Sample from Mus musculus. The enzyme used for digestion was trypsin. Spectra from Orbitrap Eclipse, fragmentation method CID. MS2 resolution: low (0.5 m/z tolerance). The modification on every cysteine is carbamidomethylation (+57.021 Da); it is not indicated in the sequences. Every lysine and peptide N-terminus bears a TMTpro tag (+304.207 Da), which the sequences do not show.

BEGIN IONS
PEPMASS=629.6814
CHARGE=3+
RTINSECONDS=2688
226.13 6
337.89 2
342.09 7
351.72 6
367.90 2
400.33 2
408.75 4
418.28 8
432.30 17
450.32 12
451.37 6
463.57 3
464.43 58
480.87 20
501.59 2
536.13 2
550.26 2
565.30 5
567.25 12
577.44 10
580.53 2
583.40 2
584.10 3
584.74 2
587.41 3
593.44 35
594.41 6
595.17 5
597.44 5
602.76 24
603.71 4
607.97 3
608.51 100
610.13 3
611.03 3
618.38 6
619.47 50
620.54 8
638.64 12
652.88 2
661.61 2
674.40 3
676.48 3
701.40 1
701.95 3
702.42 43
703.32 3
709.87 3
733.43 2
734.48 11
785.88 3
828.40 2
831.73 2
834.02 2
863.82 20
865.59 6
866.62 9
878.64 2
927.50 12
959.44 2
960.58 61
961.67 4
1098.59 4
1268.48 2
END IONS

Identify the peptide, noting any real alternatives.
{"LM[+15.9949]HPQPEDPAK": "99%"}

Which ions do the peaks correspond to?
m/z 960.58: y6
m/z 464.43: b5²⁺
m/z 619.47: y3
m/z 702.42: b3
m/z 593.44: y8²⁺
m/z 480.87: y6²⁺
m/z 432.30: y5²⁺
m/z 927.50: b5
m/z 734.48: y4
m/z 577.44: b7²⁺
m/z 620.54: y3 iso1
m/z 418.28: b1
m/z 351.72: b3²⁺
m/z 565.30: b2
m/z 961.67: y6 iso1
m/z 703.32: b3 iso1
m/z 709.87: b10-H2O²⁺
m/z 400.33: b4²⁺
m/z 367.90: y4²⁺
m/z 652.88: y9-H2O²⁺

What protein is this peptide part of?
S-arrestin (Sag, P20443), residues 356 to 366.

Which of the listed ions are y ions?
y3, y4, y5, y6 and y8.